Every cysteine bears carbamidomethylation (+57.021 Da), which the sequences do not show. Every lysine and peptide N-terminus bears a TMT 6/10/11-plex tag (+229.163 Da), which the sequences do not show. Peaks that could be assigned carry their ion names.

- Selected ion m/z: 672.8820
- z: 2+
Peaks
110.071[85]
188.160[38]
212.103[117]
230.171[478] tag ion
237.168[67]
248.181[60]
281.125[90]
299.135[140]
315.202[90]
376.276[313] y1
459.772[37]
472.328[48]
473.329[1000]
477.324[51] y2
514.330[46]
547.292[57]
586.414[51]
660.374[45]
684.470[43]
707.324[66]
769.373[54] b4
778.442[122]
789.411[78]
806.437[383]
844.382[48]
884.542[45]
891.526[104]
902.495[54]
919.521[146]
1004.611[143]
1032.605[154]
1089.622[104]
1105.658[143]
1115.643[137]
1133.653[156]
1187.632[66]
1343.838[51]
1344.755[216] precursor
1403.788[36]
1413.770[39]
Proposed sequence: YNFDVTK
Estimated confidence: highly likely, 90%
Mods: only the fixed ones | Molecular formula: C57[13C]8H99N11[15N]2O17 | Calculated mass: 1343.7491 Da | Bond coverage: 3 of 6 | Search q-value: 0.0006 | Stretches of unproven order: Y1-D4

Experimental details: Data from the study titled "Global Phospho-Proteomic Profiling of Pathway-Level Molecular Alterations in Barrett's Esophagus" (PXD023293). Taxonomy: Homo sapiens. Proteins were cut into peptides with trypsin. Mass spectrometer: Q Exactive HF-X. Where isotope peaks gave a fragment's charge, it was converted to its singly charged m/z.